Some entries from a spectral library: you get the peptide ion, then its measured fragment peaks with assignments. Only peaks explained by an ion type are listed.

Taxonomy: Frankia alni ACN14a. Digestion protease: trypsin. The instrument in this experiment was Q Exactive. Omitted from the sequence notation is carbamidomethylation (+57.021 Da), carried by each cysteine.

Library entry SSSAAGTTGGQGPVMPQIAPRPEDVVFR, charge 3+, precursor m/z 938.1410
230.114 6 internal SAA
244.093 14 b3-18
315.129 15 b4-18
333.140 7 b4
386.168 8 b5-18
404.175 7 b5
443.189 6 b6-18
520.324 29 y4
544.234 9 b7-18
557.805 7 y9^2+
562.250 5 b7
593.324 12 y10^2+
645.284 8 b8-18
762.420 51 y13^2+
827.942 20 y14^2+
861.447 6 y7
887.382 4 b11-18
925.999 46 y16^2+
932.473 5 precursor-17^3+
954.513 100 y17^2+
1010.025 12 y18-17^2+
1018.540 15 y18^2+
1047.052 38 y19^2+
1067.054 5 y20-17^2+
1075.563 84 y20^2+
1097.573 5 y9-17
1117.579 8 y21-17^2+
1126.092 62 y21^2+
1168.599 6 y10-17
1176.625 18 y22^2+
1196.127 6 y23-18^2+
1196.614 13 y23-17^2+
1205.129 60 y23^2+
1240.643 17 y24^2+
1506.799 7 y13-17
ID confidence: confident, 99%